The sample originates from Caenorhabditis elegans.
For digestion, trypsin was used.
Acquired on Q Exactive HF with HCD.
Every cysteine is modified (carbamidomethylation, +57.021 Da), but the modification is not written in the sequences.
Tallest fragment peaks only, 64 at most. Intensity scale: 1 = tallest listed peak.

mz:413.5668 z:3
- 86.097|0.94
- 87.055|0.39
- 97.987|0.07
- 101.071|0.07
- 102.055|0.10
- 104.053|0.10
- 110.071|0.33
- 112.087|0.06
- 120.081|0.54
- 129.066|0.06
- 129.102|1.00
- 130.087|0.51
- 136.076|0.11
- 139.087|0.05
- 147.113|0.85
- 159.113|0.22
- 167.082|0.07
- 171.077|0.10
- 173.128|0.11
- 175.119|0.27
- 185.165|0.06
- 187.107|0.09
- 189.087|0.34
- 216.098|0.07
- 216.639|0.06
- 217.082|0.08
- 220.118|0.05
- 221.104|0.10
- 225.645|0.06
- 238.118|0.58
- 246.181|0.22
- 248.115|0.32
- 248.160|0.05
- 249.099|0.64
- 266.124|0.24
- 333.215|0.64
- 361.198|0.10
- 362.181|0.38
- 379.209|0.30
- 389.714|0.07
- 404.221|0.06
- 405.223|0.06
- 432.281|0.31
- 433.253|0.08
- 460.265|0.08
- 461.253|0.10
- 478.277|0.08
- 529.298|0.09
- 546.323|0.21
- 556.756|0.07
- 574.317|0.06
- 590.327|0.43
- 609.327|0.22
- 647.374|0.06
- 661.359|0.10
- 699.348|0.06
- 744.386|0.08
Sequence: QHLVNTNVSVK
Confidence: near certain
Modifications: none
Chemical formula: C53H91N17O17
Calculated mass: 1237.6779 Da
Explained intensity: 67%
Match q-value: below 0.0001
Neutral mass: 1237.679 Da
Fragment matches: 86.097 is immonium L/I, 87.055 is immonium N, 101.071 is a1, 110.071 is immonium H, 129.102 is y1-H2O, 130.087 is y1-NH3, 147.113 is y1, 159.113 is int. VS-CO, 187.107 is int. VS, 216.098 is int. NT, 246.181 is y2, 248.115 is b2-H2O, 249.099 is b2-NH3, 266.124 is b2, 333.215 is y3, 361.198 is b3-H2O, 362.181 is b3-NH3, 379.209 is b3, 432.281 is y4, 460.265 is b4-H2O, 461.253 is b4-NH3, 478.277 is b4, 529.298 is y5-NH3, 546.323 is y5, 574.317 is b5-H2O, 647.374 is y6, 744.386 is y7-NH3